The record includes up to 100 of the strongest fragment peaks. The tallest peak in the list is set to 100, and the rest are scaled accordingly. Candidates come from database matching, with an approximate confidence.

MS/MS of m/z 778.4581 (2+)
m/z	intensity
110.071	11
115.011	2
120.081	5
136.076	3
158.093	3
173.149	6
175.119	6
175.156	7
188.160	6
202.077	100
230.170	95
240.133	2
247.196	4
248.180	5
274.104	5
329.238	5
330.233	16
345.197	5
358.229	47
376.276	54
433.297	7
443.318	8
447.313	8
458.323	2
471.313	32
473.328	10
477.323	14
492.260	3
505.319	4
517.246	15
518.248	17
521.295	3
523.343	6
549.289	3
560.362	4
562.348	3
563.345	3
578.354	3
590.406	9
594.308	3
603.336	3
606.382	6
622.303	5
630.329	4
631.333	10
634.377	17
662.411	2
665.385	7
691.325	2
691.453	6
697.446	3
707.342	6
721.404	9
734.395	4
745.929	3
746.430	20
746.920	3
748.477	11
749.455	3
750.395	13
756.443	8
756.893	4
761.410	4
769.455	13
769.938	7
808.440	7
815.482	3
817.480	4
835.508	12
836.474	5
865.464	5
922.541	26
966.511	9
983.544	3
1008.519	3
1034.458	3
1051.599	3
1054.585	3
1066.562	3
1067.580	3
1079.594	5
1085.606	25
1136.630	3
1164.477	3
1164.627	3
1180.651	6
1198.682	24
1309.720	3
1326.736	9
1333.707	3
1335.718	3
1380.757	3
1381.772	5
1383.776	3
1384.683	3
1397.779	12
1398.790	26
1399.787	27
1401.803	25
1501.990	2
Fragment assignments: 376.276 (y1 +K(tmt)), 477.323 (y2 +T), 590.406 (y3 +L), 691.453 (y4 +T), 748.477 (y5 +G), 835.508 (y6 +S), 922.541 (y7 +S), 1085.606 (y8 +Y), 1198.682 (y9 +L), 358.229 (b1 +(tmt)-Q), 471.313 (b2 +L), 634.377 (b3 +Y), 721.404 (b4 +S), 808.440 (b5 +S), 865.464 (b6 +G), 966.511 (b7 +T), 1079.594 (b8 +L), 1180.651 (b9 +T), 330.233 (a1), 443.318 (a2), 606.382 (a3), 1051.599 (a8), 769.455 (parent-H2O^2), 769.938 (parent-NH3^2), 136.076 (imm. Y), 230.170 (cleaved tag)
Match: (tmt)-QLYSSGTLTK(tmt)
ID confidence: 0.99
PTMs: a TMT 6/10/11-plex tag on the N-terminus and a TMT 6/10/11-plex tag on K10 | Precursor error: -0.4 ppm | Explained intensity: 47% | Cleavages seen: 9 of 9 | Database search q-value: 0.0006 | From protein: Bacterial toxin 23 domain-containing protein (EU348_12670, A0A411DNN4) | Residues: 1555-1564 | Precursor neutral mass: 1554.902 Da | Residues the ladder does not order: none

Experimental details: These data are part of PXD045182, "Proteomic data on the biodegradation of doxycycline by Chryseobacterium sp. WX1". The sample comes from Chryseobacterium sp. P567. The sample: strain: WX1; material: cells; time: 24 h; medium: doxycycline degradation medium. Digest: trypsin. MS instrument: Orbitrap Exploris 480 | fragmentation: HCD.